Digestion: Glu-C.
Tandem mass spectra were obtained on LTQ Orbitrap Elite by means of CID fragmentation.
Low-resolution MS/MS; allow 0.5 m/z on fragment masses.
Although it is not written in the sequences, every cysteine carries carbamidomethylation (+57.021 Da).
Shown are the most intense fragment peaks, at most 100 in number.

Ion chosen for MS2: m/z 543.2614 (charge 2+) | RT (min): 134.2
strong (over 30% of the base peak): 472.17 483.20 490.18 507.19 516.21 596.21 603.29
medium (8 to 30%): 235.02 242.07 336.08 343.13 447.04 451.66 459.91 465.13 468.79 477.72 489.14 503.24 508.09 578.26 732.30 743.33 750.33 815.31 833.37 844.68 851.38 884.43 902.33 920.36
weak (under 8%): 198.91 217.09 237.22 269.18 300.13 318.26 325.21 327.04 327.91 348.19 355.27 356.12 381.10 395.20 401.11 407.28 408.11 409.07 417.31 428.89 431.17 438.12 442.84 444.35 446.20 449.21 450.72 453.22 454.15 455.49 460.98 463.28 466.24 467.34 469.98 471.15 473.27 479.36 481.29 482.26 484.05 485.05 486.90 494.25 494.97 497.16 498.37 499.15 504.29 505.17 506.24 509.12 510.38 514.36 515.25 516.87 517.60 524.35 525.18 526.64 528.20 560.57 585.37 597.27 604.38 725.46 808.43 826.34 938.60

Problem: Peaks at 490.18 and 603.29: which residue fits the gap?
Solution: The gap comes to 113.11. The residue that fits is leucine or isoleucine (L/I), residue mass 113.08.

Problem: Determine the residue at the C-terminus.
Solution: Glutamate, written E.

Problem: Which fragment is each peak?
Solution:
* 235.02 = y2+ +SE
* 336.08 = y3+ +T
* 483.20 = y4+ +F
* 596.21 = y5+ +L
* 743.33 = y6+ +F
* 242.07 = b2+ +[Acetyl]-AQ
* 343.13 = b3+ +T
* 490.18 = b4+ +F
* 603.29 = b5+ +L
* 750.33 = b6+ +F
* 851.38 = b7+ +T
* 465.13 = y4-H2O+
* 578.26 = y5-H2O+
* 826.34 = y7-H2O+
* 472.17 = b4-H2O+
* 732.30 = b6-H2O+
* 833.37 = b7-H2O+
* 920.36 = b8-H2O+
* 466.24 = y4-H2O+ isotope
* 473.27 = b4-H2O+ isotope
* 484.05 = y4+ isotope
* 597.27 = y5+ isotope
* 604.38 = b5+ isotope

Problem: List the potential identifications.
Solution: [Acetyl]-AQTFLFTSE (confidence 99%)

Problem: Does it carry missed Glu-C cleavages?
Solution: None were missed.

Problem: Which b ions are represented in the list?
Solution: b2, b3, b4, b5, b6 and b7.

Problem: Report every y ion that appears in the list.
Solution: y2, y3, y4, y5 and y6.

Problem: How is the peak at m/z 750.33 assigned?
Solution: The peak at m/z 750.33 is assigned to b6+, which represents the first 6 residues (AQTFLF), charge 1+.